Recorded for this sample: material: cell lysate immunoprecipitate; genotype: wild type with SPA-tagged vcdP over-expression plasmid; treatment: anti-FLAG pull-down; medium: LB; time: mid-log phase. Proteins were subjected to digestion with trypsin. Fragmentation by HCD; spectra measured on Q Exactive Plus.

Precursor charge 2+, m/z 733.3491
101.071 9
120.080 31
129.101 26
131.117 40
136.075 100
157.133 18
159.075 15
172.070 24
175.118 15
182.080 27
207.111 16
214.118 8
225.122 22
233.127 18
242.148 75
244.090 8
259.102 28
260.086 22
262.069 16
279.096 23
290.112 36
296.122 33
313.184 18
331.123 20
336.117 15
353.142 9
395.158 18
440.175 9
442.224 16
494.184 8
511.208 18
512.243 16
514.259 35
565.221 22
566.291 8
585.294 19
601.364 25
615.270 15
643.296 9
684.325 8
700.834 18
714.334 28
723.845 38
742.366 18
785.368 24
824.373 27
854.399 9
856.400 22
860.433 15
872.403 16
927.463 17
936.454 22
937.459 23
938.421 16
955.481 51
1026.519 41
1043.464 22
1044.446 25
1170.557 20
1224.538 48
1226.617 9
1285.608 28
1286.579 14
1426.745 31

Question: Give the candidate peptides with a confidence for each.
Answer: IQAEKGN(+0.98)GGVASGNY
Assignment confidence: 98%
Close rivals: n/a

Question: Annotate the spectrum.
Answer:
imm. Q 101.071
imm. Y 136.075
AS internal 159.075
GN internal 172.070
y1 182.080
GGV internal 214.118
b2-17 225.122
b2 242.148
SGN internal 259.102
y2-17 279.096
y2 296.122
b3 313.184
y3-17 336.117
y3 353.142
y4 440.175
b4 442.224
y5-17 494.184
y5 511.208
b7 742.366
b9 856.400
b10-18 937.459
b10 955.481
b11 1026.519
b13 1170.557
y13 1224.538

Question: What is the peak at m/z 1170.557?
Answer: m/z 1170.557 is labelled b13, which refers to the first 13 residues (IQAEKGNGGVASG), charge 1+.